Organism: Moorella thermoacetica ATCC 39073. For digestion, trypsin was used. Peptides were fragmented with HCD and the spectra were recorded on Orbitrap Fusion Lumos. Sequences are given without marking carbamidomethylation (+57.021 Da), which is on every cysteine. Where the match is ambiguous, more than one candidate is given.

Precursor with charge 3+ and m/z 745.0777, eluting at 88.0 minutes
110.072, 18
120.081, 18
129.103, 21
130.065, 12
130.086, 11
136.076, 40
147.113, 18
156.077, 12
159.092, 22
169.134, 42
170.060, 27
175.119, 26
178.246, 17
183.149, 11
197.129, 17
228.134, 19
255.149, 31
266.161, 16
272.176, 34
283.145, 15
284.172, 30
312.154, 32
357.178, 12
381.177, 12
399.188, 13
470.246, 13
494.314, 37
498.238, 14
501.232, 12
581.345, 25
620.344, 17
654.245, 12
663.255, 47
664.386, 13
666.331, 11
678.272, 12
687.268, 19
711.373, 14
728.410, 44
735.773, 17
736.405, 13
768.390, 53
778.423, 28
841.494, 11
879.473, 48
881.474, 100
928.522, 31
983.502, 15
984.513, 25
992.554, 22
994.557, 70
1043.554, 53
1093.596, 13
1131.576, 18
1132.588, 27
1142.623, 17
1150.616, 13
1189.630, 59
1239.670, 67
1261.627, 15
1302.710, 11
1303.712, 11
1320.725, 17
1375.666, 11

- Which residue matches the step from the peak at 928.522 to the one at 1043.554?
  Gap 115.032: aspartate (D), residue mass 115.027.

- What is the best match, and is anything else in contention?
  KEDQPIGIIPVDSLFSPIHK [0.99]

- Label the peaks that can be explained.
  110.07  Imm-H
120.08  Imm-F
129.10  y1-H2O
130.09  y1-NH3
147.11  y1
169.13  int(PV-CO)
197.13  int(PV)
266.16  y2-H2O
284.17  y2
312.15  int(PVD)
399.19  int(PVDS)
494.31  y4
501.23  b4
581.35  y5
620.34  y11++
711.37  b6
728.41  y6
768.39  b7
841.49  y7
881.47  b8
928.52  y8
994.56  b9
1043.55  y9
1142.62  y10
1239.67  y11